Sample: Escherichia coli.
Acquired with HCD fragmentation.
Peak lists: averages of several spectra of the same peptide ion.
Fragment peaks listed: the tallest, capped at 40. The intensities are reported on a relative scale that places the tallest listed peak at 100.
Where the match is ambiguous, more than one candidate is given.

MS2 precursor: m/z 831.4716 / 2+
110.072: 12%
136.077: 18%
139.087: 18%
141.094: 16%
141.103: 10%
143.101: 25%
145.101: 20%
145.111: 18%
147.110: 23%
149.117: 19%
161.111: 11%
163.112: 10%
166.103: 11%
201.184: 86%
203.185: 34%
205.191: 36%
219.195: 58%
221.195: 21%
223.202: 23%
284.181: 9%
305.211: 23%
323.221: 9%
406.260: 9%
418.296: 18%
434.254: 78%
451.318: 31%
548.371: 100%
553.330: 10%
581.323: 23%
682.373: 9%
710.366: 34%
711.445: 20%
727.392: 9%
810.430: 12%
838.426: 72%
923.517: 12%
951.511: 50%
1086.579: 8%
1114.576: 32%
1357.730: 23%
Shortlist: {"[iTRAQ8plex]-EFEQIYPK[iTRAQ8plex]": "99%"}
Mods: an iTRAQ 8-plex tag on the N-terminus and an iTRAQ 8-plex tag on K8; Chemical formula: C64[13C]14H120N16[15N]2O21; Monoisotopic mass: 1660.9286 Da; Share of listed intensity explained: 49%; Backbone bonds with an ion: 7 of 7; Protein's organism: Escherichia coli; Residues the ladder does not order: none
Fragment ions: {"548.371": "y2", "434.254": "b1", "838.426": "b4", "951.511": "b5", "710.366": "b3", "1114.576": "b6", "451.318": "y1", "305.211": "whole tag", "581.323": "b2", "136.077": "imm. Y", "810.430": "a4", "923.517": "a5", "553.330": "a2", "406.260": "a1", "682.373": "a3", "1086.579": "a6"}